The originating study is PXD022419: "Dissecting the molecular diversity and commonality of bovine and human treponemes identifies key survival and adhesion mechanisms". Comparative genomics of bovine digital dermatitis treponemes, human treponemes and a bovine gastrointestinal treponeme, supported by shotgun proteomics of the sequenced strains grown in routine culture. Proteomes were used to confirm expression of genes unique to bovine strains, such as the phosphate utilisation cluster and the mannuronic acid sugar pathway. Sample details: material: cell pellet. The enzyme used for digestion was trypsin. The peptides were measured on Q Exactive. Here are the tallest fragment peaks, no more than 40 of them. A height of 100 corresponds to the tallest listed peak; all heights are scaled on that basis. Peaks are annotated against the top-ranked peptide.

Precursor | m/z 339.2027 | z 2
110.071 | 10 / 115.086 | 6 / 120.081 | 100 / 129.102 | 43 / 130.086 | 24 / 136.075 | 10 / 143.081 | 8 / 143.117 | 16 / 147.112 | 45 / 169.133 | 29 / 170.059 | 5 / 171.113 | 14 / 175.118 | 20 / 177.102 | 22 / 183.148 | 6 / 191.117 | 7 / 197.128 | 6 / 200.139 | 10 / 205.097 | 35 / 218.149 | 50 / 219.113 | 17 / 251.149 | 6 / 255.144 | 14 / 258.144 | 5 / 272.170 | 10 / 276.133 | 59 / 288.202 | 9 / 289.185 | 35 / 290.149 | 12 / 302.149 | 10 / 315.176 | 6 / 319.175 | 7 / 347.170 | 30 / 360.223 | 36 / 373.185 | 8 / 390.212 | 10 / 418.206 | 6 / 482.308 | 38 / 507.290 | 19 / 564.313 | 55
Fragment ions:
| m/z | ion |
|---|---|
| 147.112 | y1 +K |
| 218.149 | y2 +A |
| 289.185 | y3 +A |
| 360.223 | y4 +A |
| 507.290 | y5 +F |
| 564.313 | y6 +G |
| 171.113 | b2 +LG |
| 129.102 | y1-H2O |
| 130.086 | y1-NH3 |
| 200.139 | y2-H2O |
| 143.117 | a2 |
| 115.086 | int AA-CO |
| 143.081 | int AA |
| 177.102 | int GF-CO |
| 191.117 | int FA-CO |
| 205.097 | int GF |
| 219.113 | int FA |
| 276.133 | int GFA |
| 290.149 | int FAA |
| 347.170 | int GFAA |
| 120.081 | imm(F) |
Best hit: LGFAAAK [99%]
Elemental formula: C32H52N8O8 | Bonds covered: 6 of 6 | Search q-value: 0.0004 | Source protein: Universal bacterial protein YeaZ (HMPREF9195_00154, A0AA87NU27) | Order not fixed by the main ion series: none